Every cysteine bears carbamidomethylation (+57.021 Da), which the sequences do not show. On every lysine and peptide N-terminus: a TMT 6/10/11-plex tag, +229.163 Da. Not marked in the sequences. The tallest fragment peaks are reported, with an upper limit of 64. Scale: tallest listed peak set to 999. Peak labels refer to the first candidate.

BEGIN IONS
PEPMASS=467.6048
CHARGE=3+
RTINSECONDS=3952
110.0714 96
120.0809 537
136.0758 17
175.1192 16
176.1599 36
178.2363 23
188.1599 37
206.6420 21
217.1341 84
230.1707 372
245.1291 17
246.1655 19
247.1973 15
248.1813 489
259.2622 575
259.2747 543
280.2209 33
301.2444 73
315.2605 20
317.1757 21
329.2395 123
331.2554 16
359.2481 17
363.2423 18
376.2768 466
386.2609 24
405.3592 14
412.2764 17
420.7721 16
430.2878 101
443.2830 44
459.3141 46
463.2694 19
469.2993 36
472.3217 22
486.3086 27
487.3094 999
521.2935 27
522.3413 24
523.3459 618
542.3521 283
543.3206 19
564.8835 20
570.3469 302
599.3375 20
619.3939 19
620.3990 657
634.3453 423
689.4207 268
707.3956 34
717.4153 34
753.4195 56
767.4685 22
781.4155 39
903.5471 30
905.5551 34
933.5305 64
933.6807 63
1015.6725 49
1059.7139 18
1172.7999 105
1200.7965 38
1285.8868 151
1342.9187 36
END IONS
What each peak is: 376.2768 -> y1 +K | 523.3459 -> y2 +F | 620.3990 -> y3 +P | 767.4685 -> y4 +F | 329.2395 -> b1 +V | 430.2878 -> b2 +T | 487.3094 -> b3 +G | 634.3453 -> b4 +M(ox) | 781.4155 -> b5 +F | 359.2481 -> y1-NH3 | 412.2764 -> b2-H2O | 469.2993 -> b3-H2O | 570.3469 -> b4-CH4SO | 717.4153 -> b5-CH4SO | 301.2444 -> a1 | 459.3141 -> a3 | 753.4195 -> a5 | 217.1341 -> int FP-CO | 245.1291 -> int FP | 120.0809 -> imm(F) | 230.1707 -> tag ion
Candidate sequences:
1) VTGM(ox)FPFK - almost certain, 99%
Modifications: oxidation on M4; Chemical formula: C61[13C]8H107N11[15N]2O15S; Backbone bonds with an ion: 7 of 7; From protein: Protein translocase subunit SecA (secA, P28366); Taxon: Bacillus subtilis; Precursor neutral mass: 1399.793 Da; Order not shown by the fragments: none

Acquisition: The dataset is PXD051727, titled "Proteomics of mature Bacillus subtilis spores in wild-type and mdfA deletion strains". The sample was prepared from Bacillus subtilis PY79. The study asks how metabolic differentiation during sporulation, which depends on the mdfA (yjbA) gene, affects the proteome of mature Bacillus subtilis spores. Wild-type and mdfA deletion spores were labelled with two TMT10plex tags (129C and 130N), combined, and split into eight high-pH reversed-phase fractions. Recorded for this sample: strain: PY79; material: mature spores; extract: high pH reversed-phase peptide fraction; fraction: 8. The enzyme used for digestion was trypsin. What were the spectra measured on? Orbitrap Fusion.